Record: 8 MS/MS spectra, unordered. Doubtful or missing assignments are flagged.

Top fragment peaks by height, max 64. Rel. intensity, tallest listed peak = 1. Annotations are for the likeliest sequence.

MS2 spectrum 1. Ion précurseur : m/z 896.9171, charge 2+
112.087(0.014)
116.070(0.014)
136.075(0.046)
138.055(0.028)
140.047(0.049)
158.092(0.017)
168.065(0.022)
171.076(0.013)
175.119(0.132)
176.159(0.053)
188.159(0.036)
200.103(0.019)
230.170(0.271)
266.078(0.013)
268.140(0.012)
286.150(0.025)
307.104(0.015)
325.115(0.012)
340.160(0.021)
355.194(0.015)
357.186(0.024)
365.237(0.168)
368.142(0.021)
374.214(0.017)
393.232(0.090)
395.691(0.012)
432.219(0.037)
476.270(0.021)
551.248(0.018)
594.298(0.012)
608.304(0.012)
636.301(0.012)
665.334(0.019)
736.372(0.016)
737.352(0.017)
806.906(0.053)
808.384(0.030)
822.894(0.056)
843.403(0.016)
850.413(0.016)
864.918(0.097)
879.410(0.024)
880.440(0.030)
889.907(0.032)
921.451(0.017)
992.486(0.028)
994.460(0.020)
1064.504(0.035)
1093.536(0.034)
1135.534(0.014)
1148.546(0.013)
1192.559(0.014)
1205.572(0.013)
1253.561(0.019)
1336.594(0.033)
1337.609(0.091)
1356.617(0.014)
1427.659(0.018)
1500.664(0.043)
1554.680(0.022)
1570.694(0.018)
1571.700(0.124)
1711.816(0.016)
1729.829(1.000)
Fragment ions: 175.12 = y1 | 374.21 = y3 | 594.30 = y5 | 665.33 = y6 | 736.37 = y7 | 850.41 = y8 | 921.45 = y9 | 393.23 = b1 | 158.09 = y1-NH3 | 286.15 = y2-NH3 | 357.19 = y3-NH3 | 365.24 = a1 | 112.09 = imm R-NH3 | 136.08 = imm Y | 230.17 = cleaved tag
Top candidate: [+229.1629]-YMC[+57.0215]TSANAAGYAQR (95%)
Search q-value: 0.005
Protein match: Perl (perl, A0A0F6QLW1)

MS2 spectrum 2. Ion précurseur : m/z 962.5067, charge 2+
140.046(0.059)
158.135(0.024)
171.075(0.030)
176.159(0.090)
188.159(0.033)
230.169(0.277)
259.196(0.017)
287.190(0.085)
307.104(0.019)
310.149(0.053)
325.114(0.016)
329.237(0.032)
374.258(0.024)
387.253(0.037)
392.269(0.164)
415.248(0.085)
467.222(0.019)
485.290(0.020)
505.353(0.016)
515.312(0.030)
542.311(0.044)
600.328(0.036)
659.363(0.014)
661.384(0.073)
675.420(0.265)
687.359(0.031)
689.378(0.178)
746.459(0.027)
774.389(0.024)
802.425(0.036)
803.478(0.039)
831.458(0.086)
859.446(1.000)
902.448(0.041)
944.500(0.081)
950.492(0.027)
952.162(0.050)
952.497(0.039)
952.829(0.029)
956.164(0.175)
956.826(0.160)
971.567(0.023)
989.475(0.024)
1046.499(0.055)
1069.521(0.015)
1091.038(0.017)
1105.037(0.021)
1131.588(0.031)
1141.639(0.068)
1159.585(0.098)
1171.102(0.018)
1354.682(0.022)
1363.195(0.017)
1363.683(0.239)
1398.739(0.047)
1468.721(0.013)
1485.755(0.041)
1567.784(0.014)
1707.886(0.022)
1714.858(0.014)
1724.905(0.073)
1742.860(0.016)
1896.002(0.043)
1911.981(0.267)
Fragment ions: -
Top candidate: unknown

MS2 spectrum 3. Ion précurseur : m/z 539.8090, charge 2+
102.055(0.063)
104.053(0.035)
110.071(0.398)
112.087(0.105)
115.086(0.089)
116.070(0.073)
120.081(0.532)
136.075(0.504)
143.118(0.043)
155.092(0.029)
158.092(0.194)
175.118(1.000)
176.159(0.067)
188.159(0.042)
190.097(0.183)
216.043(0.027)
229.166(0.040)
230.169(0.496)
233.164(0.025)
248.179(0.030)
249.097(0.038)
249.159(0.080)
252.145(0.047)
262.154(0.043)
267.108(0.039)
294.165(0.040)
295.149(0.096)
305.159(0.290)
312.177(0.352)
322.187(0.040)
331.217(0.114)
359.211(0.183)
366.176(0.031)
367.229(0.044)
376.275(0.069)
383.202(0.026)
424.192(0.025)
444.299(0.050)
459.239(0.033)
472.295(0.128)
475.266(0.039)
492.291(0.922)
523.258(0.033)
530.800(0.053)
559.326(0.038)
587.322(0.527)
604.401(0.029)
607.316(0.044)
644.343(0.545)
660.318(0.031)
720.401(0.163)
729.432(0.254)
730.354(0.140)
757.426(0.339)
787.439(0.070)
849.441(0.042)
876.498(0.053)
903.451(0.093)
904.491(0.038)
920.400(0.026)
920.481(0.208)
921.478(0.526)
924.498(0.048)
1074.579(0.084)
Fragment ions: 175.12 = y1 | 322.19 = y2 | 492.29 = y4 | 607.32 = y5 | 720.40 = y6 | 359.21 = b1 | 472.30 = b2 | 587.32 = b3 | 644.34 = b4 | 757.43 = b5 | 904.49 = b6 | 158.09 = y1-NH3 | 305.16 = y2-NH3 | 475.27 = y4-NH3 | 331.22 = a1 | 444.30 = a2 | 559.33 = a3 | 729.43 = a5 | 876.50 = a6 | 530.80 = prec-H2O++ | 102.06 = imm E | 112.09 = imm R-NH3 | 120.08 = imm F | 230.17 = cleaved tag
Top candidate: [+229.1629]-ELDGIFR (90%)
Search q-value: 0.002
Protein match: AFG1-like ATPase (NEMVEDRAFT_v1g128230, A7SR07)

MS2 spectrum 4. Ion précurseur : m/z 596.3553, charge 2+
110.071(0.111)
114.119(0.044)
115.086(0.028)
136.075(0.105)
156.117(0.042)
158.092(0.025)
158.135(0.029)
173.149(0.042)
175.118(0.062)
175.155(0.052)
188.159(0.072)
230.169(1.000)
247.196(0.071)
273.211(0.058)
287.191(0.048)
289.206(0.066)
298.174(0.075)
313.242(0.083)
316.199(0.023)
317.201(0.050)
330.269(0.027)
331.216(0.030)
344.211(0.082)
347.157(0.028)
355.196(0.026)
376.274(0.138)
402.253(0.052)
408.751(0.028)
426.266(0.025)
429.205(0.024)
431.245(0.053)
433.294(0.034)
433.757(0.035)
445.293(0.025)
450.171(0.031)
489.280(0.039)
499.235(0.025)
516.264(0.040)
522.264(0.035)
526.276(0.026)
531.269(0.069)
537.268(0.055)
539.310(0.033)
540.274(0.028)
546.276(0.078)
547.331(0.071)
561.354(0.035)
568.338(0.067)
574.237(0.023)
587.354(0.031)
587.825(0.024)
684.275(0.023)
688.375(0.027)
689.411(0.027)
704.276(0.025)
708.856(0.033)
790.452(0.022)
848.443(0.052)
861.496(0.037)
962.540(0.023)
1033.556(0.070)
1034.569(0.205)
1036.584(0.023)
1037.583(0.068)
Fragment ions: -
Top candidate: no peptide assigned

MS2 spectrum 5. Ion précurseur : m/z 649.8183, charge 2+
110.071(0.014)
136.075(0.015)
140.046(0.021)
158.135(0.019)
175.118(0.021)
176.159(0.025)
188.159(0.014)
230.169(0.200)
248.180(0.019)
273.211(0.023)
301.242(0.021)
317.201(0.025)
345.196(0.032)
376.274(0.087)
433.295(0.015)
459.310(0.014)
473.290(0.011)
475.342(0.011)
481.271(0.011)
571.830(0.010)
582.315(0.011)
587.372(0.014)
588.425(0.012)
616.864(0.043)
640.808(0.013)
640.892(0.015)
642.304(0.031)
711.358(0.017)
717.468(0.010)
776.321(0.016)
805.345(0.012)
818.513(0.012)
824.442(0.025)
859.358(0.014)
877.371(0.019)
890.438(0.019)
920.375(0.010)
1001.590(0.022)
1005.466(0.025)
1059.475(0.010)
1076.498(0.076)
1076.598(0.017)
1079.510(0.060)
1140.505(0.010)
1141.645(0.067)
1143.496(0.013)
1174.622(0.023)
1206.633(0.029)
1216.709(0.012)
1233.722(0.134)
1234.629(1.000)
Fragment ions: -
Top candidate: no peptide assigned

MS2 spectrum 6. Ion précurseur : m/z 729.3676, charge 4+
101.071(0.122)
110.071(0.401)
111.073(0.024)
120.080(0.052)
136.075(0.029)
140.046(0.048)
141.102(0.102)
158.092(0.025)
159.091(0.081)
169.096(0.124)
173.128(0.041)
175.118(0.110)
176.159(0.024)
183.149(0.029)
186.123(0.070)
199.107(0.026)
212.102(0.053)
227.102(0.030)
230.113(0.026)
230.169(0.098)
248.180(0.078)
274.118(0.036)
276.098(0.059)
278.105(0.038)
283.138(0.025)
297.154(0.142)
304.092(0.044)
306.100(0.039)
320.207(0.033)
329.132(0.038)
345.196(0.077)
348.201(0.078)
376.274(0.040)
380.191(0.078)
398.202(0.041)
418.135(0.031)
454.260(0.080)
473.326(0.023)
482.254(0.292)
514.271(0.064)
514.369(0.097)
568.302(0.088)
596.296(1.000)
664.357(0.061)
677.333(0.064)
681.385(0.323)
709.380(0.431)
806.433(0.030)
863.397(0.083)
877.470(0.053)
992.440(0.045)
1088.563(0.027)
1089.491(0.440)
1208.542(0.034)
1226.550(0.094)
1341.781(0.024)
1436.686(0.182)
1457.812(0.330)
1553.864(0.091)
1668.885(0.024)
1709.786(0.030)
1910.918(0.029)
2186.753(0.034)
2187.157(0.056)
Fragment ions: 175.12 = y1 | 514.27 = y5 | 677.33 = y6 | 863.40 = y8 | 992.44 = y9 | 1089.49 = y10 | 1226.55 = y11 | 1436.69 = y13 | 1709.79 = y15 | 345.20 = b1 | 482.25 = b2 | 596.30 = b3 | 709.38 = b4 | 806.43 = b5 | 877.47 = b6 | 158.09 = y1-NH3 | 1208.54 = y11-H2O | 1088.56 = b8-H2O | 454.26 = a2 | 568.30 = a3 | 681.39 = a4 | 141.10 = internal PA-CO | 169.10 = internal PA | 199.11 = internal PE-CO | 212.10 = internal PN | 227.10 = internal PE | 230.11 = internal QT | 274.12 = internal SW | 283.14 = internal PNA | 297.15 = internal PAQ | 348.20 = internal PLH | 398.20 = internal PAQT | 101.07 = imm Q | 110.07 = imm H | 136.08 = imm Y | 159.09 = imm W | 230.17 = cleaved tag | 111.07 = imm H M+1
Top candidate: [+229.1629]-DHNIPAQTVSWPLHPEGEYPNAGR (99%)
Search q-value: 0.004
Protein match: Carbamoyl-phosphate synthase (glutamine-hydrolyzing) (NEMVEDRAFT_v1g163805, A7RXC8)

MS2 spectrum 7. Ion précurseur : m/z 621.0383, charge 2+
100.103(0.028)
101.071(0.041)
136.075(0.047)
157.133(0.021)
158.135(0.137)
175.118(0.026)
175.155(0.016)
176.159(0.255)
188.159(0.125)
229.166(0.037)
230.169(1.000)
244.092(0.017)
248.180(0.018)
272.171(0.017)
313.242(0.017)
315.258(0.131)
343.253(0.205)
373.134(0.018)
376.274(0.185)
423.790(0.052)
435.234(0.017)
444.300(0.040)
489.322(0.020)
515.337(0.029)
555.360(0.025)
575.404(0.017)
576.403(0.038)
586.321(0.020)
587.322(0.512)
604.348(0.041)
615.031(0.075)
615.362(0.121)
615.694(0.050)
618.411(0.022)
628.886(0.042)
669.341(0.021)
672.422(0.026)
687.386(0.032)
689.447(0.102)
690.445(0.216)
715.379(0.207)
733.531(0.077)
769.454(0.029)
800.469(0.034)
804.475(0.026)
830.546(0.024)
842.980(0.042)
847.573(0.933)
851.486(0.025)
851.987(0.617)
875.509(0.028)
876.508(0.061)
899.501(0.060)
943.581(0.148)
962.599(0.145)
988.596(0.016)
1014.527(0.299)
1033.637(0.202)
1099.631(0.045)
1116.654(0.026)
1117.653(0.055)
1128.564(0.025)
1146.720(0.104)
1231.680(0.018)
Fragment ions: -
Top candidate: no confident match

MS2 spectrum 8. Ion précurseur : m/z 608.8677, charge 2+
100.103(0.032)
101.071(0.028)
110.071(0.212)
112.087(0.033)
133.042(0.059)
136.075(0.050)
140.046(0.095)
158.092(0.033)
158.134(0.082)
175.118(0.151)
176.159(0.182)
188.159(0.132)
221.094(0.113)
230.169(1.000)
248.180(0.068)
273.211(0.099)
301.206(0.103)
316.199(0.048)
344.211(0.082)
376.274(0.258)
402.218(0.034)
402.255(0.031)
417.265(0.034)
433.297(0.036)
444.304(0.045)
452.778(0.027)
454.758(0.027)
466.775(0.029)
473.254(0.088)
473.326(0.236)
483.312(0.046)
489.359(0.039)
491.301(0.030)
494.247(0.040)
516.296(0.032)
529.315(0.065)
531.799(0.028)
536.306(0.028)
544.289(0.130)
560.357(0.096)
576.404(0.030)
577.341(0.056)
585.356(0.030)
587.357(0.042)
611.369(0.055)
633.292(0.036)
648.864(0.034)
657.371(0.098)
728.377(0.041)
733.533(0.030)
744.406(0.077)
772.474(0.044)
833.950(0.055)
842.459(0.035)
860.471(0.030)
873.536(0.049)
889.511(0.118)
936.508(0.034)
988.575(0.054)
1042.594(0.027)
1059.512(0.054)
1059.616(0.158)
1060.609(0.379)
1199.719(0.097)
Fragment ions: 376.27 = y1 | 473.33 = y2 | 560.36 = y3 | 402.22 = b2 | 473.25 = b3 | 544.29 = b4 | 657.37 = b5 | 744.41 = b6 | 516.30 = a4 | 230.17 = cleaved tag
Top candidate: [+229.1629]-DGAAISPK[+229.1629] (80%)

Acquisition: Source organism: Nematostella vectensis. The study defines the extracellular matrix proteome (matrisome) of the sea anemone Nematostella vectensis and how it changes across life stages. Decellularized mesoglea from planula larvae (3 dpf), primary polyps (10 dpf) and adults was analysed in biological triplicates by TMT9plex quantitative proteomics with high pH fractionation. Proteins were proteolysed with trypsin. Instrument = Q Exactive.